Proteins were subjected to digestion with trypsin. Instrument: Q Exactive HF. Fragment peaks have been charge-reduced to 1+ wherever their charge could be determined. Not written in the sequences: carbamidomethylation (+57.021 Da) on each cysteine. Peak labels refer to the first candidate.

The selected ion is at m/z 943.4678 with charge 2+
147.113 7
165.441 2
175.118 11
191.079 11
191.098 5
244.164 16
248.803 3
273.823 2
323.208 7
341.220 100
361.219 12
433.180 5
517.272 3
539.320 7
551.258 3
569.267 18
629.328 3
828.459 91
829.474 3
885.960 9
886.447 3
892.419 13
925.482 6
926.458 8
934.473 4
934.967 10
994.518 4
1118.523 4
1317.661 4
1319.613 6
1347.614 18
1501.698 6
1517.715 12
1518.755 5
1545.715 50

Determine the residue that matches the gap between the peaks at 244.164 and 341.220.
They sit 97.056 apart, and that matches proline (P) (residue mass 97.053).

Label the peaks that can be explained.
mz,ion
147.11,y1 +K
244.16,y2 +P
341.22,y3 +P
539.32,y5 +PT
994.52,y9
1317.66,y12 +PPE
885.96,y16^2+
569.27,b5
892.42,b8 +PPE
1118.52,b10 +PE
1347.61,b12 +TQ
1545.72,b14 +PT
323.21,y3-H2O
551.26,b5-H2O
1517.72,a14
934.47,precursor-H2O^2+
934.97,precursor-NH3^2+

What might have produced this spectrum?
DREPAPPEPETQPTPPK
Estimated probability: 99%

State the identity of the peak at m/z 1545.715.
m/z 1545.715 is labelled b14, which refers to the first 14 residues (DREPAPPEPETQPT), charge 1+.

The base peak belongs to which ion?
m/z 341.220 is y3: the last 3 residues (PPK), charge 1+.